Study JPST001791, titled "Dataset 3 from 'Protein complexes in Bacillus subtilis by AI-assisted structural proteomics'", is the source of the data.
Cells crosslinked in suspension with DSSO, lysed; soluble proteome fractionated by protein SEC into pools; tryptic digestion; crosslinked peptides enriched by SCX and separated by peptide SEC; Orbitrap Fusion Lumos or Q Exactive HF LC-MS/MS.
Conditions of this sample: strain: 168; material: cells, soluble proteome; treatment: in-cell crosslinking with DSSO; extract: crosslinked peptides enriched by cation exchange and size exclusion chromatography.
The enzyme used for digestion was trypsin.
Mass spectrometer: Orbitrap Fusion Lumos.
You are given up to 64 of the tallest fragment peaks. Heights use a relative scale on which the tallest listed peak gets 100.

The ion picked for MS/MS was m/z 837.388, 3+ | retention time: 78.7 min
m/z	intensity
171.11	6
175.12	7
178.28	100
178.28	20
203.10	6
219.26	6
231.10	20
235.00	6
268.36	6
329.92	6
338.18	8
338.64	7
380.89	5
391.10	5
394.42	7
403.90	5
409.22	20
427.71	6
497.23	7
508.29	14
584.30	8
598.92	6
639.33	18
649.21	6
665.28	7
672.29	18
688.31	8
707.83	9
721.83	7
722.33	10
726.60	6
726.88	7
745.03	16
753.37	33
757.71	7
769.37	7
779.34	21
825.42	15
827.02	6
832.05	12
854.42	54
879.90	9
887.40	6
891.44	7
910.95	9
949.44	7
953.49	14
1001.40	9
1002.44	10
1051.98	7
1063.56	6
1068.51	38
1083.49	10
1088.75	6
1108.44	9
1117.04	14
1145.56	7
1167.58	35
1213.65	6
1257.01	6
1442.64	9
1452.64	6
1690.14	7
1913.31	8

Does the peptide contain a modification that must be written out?
Yes, namely oxidation on M9.

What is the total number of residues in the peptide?
The peptide is 21 residues long.

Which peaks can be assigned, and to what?
175.12 [y1 +R], 338.18 [y2 +Y], 409.22 [y3 +A], 508.29 [y4 +V], 639.33 [y5 +M], 753.37 [y6 +N], 854.42 [y7 +T], 427.71 [y7++], 953.49 [y8 +V], 1068.51 [y9 +D], 1167.58 [y10 +V], 584.30 [y10++], 231.10 [b2 +TE], 1083.49 [b9], 672.29 [b11++ +ME], 1442.64 [b12 +V], 721.83 [b12++], 779.34 [b13++ +D], 203.10 [a2], 171.11 [int. VA], 722.33 [b12++ isotope]

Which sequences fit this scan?
TEIPHAWTM(ox)MEVDVTNMVAYR
Match probability: 0.90
Other contenders: TEIPHAWTMM(ox)EVDVTNMVAYR [0.05]
The fragments leave the site open.

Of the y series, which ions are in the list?
y1, y2, y3, y4, y5, y6, y7, y8, y9 and y10.

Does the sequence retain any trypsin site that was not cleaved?
None present.

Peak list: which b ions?
b2, b9, b11, b12 and b13.

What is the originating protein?
Lipoamide acyltransferase component of branched-chain alpha-keto acid dehydrogenase complex (bfmBB, P37942), residues 215 to 235.